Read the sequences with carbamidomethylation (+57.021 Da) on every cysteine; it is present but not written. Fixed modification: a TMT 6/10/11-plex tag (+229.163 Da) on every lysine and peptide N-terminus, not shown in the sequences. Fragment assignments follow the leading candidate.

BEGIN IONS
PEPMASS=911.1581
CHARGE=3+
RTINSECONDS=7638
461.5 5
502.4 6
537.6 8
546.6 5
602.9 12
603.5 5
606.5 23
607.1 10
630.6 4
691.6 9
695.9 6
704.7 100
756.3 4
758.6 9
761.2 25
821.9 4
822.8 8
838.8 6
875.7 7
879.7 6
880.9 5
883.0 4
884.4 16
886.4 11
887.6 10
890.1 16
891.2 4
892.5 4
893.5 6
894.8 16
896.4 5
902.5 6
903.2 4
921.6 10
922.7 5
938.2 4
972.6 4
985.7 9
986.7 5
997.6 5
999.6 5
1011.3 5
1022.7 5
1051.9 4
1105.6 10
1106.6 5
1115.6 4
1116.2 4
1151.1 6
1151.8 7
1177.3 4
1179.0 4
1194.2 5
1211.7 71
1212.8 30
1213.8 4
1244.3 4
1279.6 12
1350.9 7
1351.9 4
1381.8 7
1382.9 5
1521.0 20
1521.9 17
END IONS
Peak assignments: 502.4 -> y5, 630.6 -> y6 +Q, 758.6 -> y7 +Q, 886.4 -> y8 +Q, 985.7 -> y9 +V, 1211.7 -> y11 +PE, 606.5 -> y11++, 1381.8 -> y13 +GL, 691.6 -> y13++, 921.6 -> b7, 1022.7 -> b8 +T, 1350.9 -> b11 +SLQ, 704.7 -> b12++ +G, 1521.0 -> b13 +L, 761.2 -> b13++, 1279.6 -> b23++, 922.7 -> b7 iso1, 986.7 -> y9 iso1, 1212.8 -> y11 iso1, 1351.9 -> b11 iso1, 1382.9 -> y13 iso1, 1521.9 -> b13 iso1
Candidates, best first:
* AAYSSLVTSLQGLPEVQQQAGQAR [90%]
Mods: only the fixed ones
Mass error: +0.8 ppm
Intensity explained: 60%
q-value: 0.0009
From protein: Perilipin-4 (Plin4, O88492)
Observed mass: 2730.452 Da
Peptide ends: one end was not made by the enzyme
Order taken from the database: A1-V7, S9-Q11, P14-E15, A20-A23

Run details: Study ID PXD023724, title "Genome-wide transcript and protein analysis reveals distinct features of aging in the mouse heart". The sample was obtained from Mus musculus. Recorded for this sample: strain: Diversity Outbred; material: heart; mixed in run: 10 mice of ages 6, 12 and 18 months, both sexes. The proteins were cleaved with trypsin. Measured on Orbitrap Fusion (CID). Fragment m/z values are accurate only to about 0.5.